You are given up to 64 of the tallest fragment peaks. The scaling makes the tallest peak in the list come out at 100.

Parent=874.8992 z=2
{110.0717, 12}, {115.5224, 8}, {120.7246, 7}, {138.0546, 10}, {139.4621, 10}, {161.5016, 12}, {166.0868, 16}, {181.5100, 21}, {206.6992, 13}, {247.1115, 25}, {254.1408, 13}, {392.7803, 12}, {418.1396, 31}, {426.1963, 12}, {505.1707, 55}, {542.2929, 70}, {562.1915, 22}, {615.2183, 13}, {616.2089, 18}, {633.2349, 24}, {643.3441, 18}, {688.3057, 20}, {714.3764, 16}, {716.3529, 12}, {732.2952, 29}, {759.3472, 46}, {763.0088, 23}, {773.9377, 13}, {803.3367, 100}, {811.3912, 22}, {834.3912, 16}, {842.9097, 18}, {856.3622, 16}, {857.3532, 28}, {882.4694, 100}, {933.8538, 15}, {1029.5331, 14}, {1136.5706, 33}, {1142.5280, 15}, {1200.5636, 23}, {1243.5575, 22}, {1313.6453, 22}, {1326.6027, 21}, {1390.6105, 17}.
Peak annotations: 542.2929 (y6); 643.3441 (y7 +T); 714.3764 (y8 +A); 882.4694 (y10 +PA); 1200.5636 (y13 +GNM[Oxidation]); 1313.6453 (y14 +L); 1136.5706 (y13-CH4SO); 418.1396 (b4-H2O); 803.3367 (b8-CH4SO)
Peptide candidates: {"NSSM[Oxidation]LGNM[Oxidation]PAATPGSGPK": "90%"}
Modified residues: oxidation on M4 and oxidation on M8 | Molecular formula: C70H117N21O27S2 | Theoretical neutral mass: 1747.7869 Da | Error: -1.8 ppm | Cleavages seen: 6 of 17 | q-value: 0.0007 | Source protein: Not1, isoform H (Not1, A0A0B4LEZ3) | Taxon: Drosophila melanogaster | Observed mass: 1747.784 Da | Order not fixed by the main ion series: N1-M4, G6-M8, P9-A10, P13-K18

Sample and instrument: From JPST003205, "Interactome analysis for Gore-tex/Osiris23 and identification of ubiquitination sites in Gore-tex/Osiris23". Organism(s): Drosophila melanogaster. The sample: strain: Schneider 2 (S2) cells; material: cultured cells; medium: Sf-900II serum-free medium. Proteins were cut into peptides with trypsin.